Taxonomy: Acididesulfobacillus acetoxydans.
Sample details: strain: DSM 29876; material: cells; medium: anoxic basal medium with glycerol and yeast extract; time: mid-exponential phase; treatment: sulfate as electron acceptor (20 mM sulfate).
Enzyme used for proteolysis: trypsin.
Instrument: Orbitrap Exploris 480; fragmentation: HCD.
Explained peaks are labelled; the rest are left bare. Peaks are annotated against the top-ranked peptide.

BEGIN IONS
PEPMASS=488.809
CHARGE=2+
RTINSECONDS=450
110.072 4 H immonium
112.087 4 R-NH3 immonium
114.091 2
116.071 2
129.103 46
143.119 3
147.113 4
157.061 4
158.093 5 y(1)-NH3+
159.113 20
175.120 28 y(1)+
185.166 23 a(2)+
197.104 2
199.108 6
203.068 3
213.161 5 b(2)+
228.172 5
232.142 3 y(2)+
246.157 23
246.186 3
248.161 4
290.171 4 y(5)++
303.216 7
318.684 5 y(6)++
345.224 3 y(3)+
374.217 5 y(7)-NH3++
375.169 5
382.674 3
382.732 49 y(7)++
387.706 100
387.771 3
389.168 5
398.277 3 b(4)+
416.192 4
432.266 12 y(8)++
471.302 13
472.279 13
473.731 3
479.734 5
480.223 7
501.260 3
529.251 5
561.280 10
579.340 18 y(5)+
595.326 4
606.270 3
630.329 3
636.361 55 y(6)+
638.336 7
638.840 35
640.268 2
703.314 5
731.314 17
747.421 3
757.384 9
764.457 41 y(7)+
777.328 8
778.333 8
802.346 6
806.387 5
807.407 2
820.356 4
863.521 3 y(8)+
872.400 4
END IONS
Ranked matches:
1. LVKGPHIGR	very high
PTMs: none
Formula: C44H77N15O10
Calculated mass: 975.5978 Da
Matched intensity: 38%
Measured neutral mass: 975.603 Da